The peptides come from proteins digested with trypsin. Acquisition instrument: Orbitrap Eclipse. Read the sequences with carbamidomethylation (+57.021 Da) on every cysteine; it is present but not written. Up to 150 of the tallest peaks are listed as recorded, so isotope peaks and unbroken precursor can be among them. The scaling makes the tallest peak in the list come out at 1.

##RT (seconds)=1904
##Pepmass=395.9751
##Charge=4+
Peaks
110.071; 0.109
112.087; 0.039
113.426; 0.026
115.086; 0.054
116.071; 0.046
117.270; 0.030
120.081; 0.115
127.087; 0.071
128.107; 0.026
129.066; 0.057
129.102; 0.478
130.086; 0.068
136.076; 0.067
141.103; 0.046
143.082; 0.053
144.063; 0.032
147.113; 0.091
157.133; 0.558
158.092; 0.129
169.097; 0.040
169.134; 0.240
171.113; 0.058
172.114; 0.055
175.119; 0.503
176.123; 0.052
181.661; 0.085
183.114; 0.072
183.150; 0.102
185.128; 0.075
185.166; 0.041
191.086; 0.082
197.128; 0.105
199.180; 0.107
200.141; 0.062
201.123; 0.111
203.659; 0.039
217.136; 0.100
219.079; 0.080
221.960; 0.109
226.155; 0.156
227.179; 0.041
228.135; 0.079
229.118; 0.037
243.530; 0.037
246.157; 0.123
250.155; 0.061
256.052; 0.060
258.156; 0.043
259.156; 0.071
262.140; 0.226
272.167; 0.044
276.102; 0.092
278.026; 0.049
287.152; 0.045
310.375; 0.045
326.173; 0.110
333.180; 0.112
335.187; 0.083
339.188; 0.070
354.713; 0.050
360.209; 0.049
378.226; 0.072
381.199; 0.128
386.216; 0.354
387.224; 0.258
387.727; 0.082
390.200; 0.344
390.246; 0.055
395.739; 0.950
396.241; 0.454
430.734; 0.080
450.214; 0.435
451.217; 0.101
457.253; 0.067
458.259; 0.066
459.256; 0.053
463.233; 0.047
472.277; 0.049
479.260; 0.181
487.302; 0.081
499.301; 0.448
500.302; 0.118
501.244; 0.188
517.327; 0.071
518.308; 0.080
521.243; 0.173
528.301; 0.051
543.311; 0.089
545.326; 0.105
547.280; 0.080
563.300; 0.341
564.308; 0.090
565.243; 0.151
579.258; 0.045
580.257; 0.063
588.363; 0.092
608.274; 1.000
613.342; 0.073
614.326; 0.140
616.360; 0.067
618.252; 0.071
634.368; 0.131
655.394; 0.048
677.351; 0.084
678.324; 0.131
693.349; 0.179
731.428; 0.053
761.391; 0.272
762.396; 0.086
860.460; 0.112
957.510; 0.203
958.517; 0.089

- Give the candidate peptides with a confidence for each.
  APVEVKPVGGEQSKR, probability 99%

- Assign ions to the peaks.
  175.12 [y1]; 761.39 [y7]; 957.51 [y9]; 479.26 [y9++]; 158.09 [y1-NH3]; 381.20 [y7++]; 860.46 [y8]; 958.52 [y9 isotope]; 543.31 [y10++]; 762.40 [y7 isotope]; 518.31 [y4]; 430.73 [y8++]; 250.16 [b3-H2O]; 390.25 [y3]; 459.26 [b10-NH3++]; 176.12 [y1 isotope]; 141.10 [a2]; 169.10 [b2]; 112.09 [imm R-NH3]

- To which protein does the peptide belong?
  carbonic anhydrase (Rv3273, P96878), residues 429 to 443.

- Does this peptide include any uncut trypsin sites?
  1 found, after K14.

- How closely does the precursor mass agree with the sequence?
  Against the calculated m/z of 395.9743, the error is +2.0 ppm.